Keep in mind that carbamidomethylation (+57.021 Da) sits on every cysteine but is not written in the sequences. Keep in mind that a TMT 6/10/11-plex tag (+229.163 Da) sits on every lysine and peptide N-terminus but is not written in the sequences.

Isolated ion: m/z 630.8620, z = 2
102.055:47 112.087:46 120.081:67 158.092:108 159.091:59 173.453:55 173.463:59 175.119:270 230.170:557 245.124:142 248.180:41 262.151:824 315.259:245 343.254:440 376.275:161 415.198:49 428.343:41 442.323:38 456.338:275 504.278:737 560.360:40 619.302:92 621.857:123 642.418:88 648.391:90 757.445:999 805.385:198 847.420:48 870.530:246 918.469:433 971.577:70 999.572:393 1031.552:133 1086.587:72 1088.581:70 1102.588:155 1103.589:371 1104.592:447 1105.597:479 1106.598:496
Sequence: IIWDLESR (0.99)
Modifications: only the fixed ones
Monoisotopic mass: 1259.7077 Da
Precursor error: +1.4 ppm
Explained intensity: 70%
Bond coverage: 7 of 7
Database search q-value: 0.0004
Protein: Cilia- and flagella-associated protein 70 (CFAP70, Q5T0N1)
Precursor neutral mass: 1259.709 Da
Fragment ions: b4 (757.445) | y2 (262.151) | y4 (504.278) | whole tag (230.170) | b1 (343.254) | y7 (918.469) | b6 (999.572) | b2 (456.338) | y1 (175.119) | b5 (870.530) | a1 (315.259) | y6 (805.385) | y2-NH3 (245.124) | parent-H2O^2 (621.857) | y1-NH3 (158.092) | y5 (619.302) | b3 (642.418) | a6 (971.577) | Imm-W (159.091) | internal IWD (415.198) | Imm-E (102.055) | Imm-R-NH3 (112.087) | a2 (428.343)

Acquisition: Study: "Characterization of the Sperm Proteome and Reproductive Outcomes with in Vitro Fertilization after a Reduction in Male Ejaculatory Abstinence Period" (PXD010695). Species sampled: Homo sapiens. Recorded for this sample: material: sperm from semen; clinical group: normal. The enzyme used for digestion was trypsin. The fragmentation method was HCD, and the measurements were made on Orbitrap Fusion.